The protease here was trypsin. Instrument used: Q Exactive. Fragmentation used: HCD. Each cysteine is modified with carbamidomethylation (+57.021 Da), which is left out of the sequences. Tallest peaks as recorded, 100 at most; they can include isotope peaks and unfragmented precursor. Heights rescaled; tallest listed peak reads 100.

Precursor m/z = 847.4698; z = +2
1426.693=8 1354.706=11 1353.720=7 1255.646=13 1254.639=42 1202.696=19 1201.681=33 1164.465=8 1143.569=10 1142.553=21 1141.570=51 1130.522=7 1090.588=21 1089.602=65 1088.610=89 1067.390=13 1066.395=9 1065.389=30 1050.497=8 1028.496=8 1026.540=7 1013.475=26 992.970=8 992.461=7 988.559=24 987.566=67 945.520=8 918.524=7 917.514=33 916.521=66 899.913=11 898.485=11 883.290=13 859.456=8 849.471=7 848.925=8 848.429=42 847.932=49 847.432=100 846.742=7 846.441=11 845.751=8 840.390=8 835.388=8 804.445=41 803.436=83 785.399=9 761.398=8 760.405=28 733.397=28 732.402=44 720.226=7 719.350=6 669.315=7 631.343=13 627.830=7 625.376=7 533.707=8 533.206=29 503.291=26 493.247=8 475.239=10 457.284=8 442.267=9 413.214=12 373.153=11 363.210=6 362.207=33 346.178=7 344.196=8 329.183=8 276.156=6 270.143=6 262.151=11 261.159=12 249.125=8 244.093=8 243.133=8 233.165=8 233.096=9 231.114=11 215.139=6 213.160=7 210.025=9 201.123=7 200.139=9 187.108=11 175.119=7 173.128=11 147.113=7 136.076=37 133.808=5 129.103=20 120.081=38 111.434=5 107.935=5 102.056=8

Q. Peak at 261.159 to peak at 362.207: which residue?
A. A gap of 101.048 fits threonine (T), residue mass 101.048.

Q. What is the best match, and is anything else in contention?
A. FLTMLTAIATQGAISR
Conf.: 0.99

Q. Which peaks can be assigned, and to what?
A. imm F at 120.081 | internal IS-CO at 173.128 | y_1 at 175.119 | internal IS at 201.123 | internal LT at 215.139 | internal TM at 233.096 | a_2 at 233.165 | b_2 at 261.159 | y_2 at 262.151 | internal GAIS at 329.183 | b_3-H2O at 344.196 | internal LTM at 346.178 | b_3 at 362.207 | b_3 isotope at 363.210 | b_4-H2O at 475.239 | b_4 at 493.247 | y_5 at 503.291 | y_6 at 631.343 | y_7 at 732.402 | b_7-H2O at 760.405 | y_8 at 803.436 | y_8 isotope at 804.445 | y_9 at 916.521 | y_10 at 987.566 | y_11 at 1088.610 | y_12 at 1201.681

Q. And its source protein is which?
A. Neuropilin-2 (NRP2, O60462), residues 335 to 350.